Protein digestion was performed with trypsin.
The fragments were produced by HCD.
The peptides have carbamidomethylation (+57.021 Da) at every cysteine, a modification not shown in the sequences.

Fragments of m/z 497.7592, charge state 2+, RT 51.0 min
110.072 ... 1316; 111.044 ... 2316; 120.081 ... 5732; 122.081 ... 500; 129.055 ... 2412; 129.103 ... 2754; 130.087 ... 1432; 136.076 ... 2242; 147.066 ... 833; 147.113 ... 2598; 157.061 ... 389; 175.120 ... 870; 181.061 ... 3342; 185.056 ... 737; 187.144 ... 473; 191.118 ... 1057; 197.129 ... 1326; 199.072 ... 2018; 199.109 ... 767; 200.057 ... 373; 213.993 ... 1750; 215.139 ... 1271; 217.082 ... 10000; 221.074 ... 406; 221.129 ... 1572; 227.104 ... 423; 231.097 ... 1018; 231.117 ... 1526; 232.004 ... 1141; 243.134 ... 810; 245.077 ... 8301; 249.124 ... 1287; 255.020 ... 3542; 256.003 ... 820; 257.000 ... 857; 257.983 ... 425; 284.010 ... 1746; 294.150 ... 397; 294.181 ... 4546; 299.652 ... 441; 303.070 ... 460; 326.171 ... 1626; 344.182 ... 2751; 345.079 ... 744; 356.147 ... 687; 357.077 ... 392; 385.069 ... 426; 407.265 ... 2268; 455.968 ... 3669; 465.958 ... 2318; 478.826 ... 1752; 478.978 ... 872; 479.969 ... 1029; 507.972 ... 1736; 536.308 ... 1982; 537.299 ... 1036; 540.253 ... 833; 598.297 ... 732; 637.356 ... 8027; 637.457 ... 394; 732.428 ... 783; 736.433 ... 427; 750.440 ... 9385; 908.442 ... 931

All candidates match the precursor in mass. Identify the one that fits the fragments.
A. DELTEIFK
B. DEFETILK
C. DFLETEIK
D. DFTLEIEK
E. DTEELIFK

A; DELTEIFK. Matched b and y ion counts: 7 for A, 3 for B, 2 for C, 2 for D and 4 for E.

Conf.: secure, 99%
What each peak is:
immonium F	120.081
y1-H2O	129.103
y1-NH3	130.087
y1	147.113
LT-CO internal	187.144
LT-H2O internal	197.129
LT internal	215.139
a2	217.082
TE internal	231.097
EL internal	243.134
b2	245.077
y2	294.181
ELT-H2O internal	326.171
ELT internal	344.182
y3	407.265
y4	536.308
y5	637.356
y6-H2O	732.428
y6	750.440